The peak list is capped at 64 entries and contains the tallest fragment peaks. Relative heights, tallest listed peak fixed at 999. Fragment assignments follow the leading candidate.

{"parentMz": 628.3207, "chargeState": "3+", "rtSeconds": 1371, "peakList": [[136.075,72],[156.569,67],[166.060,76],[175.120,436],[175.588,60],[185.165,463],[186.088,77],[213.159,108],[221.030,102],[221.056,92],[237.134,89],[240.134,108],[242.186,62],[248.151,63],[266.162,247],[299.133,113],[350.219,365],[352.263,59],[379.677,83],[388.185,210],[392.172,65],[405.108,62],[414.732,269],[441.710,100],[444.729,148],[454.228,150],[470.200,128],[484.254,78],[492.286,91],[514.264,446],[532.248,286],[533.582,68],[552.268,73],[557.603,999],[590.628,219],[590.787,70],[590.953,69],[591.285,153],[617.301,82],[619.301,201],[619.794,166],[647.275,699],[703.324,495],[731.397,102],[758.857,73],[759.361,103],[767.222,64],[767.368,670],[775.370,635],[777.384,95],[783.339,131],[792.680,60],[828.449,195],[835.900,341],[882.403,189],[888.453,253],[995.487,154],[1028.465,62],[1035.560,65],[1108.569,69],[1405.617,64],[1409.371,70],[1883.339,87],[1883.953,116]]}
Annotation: y_1 at 175.120, a_2 at 185.165, b_2 at 213.159, int(VH) at 237.134, int(LK) at 242.186, int(HK) at 266.162, b_3 at 350.219, y_6-NH3++ at 379.677, y_6++ at 388.185, int(GDEC) at 405.108, b_8++ at 441.710, y_7++ at 444.729, y_4 at 532.248, y_14+++ at 557.603, y_15+++ at 590.628, y_10++ at 617.301, y_5 at 647.275, y_12++ at 703.324, y_13-NH3++ at 758.857, y_13-NH3++ 13C at 759.361, y_13++ at 767.368, y_6 at 775.370, y_14++ at 835.900, b_8 at 882.403, y_7 at 888.453, b_9 at 995.487, b_10 at 1108.569, y_12 at 1405.617
Matches:
1. IVHKGDECILKDNNER (99%)
Modifications: none | Elemental formula: C78H131N25O27S | Intensity explained: 66% | Cleavages seen: 11 of 15 | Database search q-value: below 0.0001 | From protein: Desmoplakin (DSP, P15924) | Organism: Homo sapiens | Observed mass: 1881.940 Da | Order not shown by the fragments: G5-D6, E7-C8, N13-E15

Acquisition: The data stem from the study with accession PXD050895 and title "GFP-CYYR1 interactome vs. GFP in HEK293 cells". Sample: Homo sapiens. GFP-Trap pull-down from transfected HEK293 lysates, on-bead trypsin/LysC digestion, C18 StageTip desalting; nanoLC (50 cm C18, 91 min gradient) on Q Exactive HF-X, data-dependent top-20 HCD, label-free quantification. Sample conditions: strain: HEK293; material: cell lysate; extract: GFP-Trap affinity pull-down. Peptides were generated by digestion with trypsin. Fragment spectra were generated by HCD and measured on Q Exactive HF-X.